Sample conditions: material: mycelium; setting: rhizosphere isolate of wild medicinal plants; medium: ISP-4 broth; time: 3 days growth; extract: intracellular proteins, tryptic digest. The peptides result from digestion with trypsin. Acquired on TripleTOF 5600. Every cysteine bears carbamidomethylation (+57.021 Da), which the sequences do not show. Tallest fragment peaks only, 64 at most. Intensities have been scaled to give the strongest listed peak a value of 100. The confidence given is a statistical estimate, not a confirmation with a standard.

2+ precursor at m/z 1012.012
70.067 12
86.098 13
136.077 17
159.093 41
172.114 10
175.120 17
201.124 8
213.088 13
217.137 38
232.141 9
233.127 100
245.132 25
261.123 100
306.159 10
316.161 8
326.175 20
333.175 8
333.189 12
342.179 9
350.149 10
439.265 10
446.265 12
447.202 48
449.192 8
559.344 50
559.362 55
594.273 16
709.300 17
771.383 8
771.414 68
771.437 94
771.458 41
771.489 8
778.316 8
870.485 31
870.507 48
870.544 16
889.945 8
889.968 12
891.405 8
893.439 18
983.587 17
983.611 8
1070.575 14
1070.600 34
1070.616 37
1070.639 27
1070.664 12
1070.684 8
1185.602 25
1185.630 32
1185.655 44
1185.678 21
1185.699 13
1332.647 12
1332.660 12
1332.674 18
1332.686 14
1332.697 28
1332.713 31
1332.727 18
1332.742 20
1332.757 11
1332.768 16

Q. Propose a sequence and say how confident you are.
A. MLPYWFDSIVPDLLTGR [99%]

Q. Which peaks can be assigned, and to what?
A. 70.067 is immonium P; 86.098 is immonium L/I; 136.077 is immonium Y; 159.093 is immonium W; 175.120 is y_1; 217.137 is a_2; 232.141 is y_2; 245.132 is b_2; 316.161 is y_3-NH3; 333.189 is y_3; 342.179 is b_3; 446.265 is y_4; 447.202 is internal PYW; 559.362 is y_5; 594.273 is internal PYWF; 709.300 is internal PYWFD; 771.437 is y_7; 870.507 is y_8; 889.968 is y_15++; 983.587 is y_9; 1070.616 is y_10; 1185.655 is y_11; 1332.713 is y_12

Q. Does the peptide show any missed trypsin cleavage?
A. None present.

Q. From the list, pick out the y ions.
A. y1, y2, y3, y4, y5, y7, y8, y9, y10, y11, y12 and y15.

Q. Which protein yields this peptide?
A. 2,3-bisphosphoglycerate-dependent phosphoglycerate mutase (gpmA, A0A423V509), residues 163 to 179.